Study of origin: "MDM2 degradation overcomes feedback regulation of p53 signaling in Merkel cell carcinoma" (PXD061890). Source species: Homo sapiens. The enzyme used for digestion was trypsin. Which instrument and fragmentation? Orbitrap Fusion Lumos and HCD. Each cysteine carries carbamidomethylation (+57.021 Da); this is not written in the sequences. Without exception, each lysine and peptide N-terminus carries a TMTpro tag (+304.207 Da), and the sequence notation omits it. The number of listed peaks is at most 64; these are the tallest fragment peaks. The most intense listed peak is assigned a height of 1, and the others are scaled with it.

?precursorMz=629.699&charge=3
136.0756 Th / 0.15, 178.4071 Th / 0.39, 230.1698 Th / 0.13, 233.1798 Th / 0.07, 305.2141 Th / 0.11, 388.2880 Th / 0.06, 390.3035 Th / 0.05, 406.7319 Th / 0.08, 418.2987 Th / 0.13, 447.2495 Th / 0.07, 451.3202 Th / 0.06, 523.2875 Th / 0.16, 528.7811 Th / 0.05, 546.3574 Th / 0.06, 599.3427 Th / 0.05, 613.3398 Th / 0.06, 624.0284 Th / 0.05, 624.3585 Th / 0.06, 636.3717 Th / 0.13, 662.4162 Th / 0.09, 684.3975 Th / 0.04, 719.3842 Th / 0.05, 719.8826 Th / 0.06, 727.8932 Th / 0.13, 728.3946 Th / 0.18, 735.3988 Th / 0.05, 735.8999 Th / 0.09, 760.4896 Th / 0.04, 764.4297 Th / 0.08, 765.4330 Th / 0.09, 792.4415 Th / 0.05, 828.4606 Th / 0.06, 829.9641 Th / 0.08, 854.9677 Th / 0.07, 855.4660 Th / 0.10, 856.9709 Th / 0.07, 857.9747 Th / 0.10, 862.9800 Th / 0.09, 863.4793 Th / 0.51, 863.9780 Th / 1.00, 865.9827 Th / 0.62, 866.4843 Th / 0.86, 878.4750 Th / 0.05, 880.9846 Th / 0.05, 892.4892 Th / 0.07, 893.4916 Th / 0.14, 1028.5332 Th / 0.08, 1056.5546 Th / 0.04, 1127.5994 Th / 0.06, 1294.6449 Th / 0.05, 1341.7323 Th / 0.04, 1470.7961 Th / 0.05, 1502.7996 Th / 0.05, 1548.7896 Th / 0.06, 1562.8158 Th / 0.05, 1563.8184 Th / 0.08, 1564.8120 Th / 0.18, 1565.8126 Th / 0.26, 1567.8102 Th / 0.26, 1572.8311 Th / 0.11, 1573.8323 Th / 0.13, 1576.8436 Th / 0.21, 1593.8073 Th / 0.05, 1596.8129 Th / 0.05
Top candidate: LQTLVSEQPNK plus a sodium ion in place of a proton (+21.982 Da), site not determined
Confidence: low, 40%
Other possibilities: none found
Measured neutral mass: 1886.075 Da
Matched peaks: 451.32 y(1) +K, 662.42 y(3) +PN, 1028.53 y(6) +SE[+21.9819]Q, 1127.60 y(7) +V, 1341.73 y(9) +TL, 735.40 y(10)²⁺ +Q, 418.30 b(1) +L, 546.36 b(2) +Q, 760.49 b(4) +TL, 390.30 a(1), 624.03 precursor-NH3³⁺, 305.21 cleaved tag, 624.36 precursor-NH3³⁺ 13C